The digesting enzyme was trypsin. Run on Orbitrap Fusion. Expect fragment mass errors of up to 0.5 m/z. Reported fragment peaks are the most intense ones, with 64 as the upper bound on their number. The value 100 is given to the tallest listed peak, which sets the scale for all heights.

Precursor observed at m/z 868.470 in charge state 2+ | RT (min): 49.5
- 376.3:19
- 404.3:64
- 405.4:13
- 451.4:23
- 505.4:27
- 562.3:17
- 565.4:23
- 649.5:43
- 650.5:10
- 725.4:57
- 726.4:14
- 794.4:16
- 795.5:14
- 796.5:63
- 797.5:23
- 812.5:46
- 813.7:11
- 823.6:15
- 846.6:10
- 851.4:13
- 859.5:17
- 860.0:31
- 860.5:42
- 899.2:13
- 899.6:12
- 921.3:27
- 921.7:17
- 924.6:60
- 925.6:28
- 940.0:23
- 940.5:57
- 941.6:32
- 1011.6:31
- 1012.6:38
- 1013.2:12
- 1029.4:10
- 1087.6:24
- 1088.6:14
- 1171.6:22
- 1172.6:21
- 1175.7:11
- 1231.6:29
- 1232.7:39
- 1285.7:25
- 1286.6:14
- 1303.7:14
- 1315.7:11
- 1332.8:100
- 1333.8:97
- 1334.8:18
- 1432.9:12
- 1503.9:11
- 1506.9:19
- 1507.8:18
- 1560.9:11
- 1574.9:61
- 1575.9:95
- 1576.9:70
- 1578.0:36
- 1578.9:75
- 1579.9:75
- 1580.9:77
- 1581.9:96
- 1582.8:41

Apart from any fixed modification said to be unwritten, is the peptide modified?
Yes, the following: a TMTpro tag on the N-terminus, carbamidomethylation on C9 and a TMTpro tag on K11.

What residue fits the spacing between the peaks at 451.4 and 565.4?
Gap: 114.0 | Match: asparagine (N) | Residue mass: 114.0

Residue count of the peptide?
It contains 11 residues.

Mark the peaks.
| m/z | ion |
|---|---|
| 451.4 | y1 +K[TMTpro] |
| 565.4 | y2 +N |
| 725.4 | y3 +C[Carbamidomethyl] |
| 796.5 | y4 +A |
| 924.6 | y6 +GA |
| 1087.6 | y7 +Y |
| 1231.6 | y9 +GS |
| 1332.8 | y10 +T |
| 404.3 | b1 +[TMTpro]-V |
| 505.4 | b2 +T |
| 562.3 | b3 +G |
| 649.5 | b4 +S |
| 812.5 | b5 +Y |
| 940.5 | b7 +GA |
| 1011.6 | b8 +A |
| 1171.6 | b9 +C[Carbamidomethyl] |
| 1285.7 | b10 +N |
| 1315.7 | y10-NH3 |
| 794.4 | b5-H2O |
| 851.4 | b6-H2O |
| 376.3 | a1 |
| 859.5 | precursor-H2O²⁺ |
| 405.4 | b1+i |
| 650.5 | b4+i |
| 726.4 | y3+i |
| 797.5 | y4+i |
| 925.6 | y6+i |
| 941.6 | b7+i |
| 1088.6 | y7+i |
| 1286.6 | b10+i |
| 1333.8 | y10+i |

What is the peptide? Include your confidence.
[TMTpro]-VTGSYGAAC[Carbamidomethyl]NK[TMTpro] (0.99)

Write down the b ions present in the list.
b1, b2, b3, b4, b5, b7, b8, b9 and b10.

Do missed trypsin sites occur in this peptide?
No, none.

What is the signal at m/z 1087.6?
The signal at m/z 1087.6 corresponds to y7, namely the last 7 residues (YGAACNK), charge 1+.

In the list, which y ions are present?
y1, y2, y3, y4, y6, y7, y9 and y10.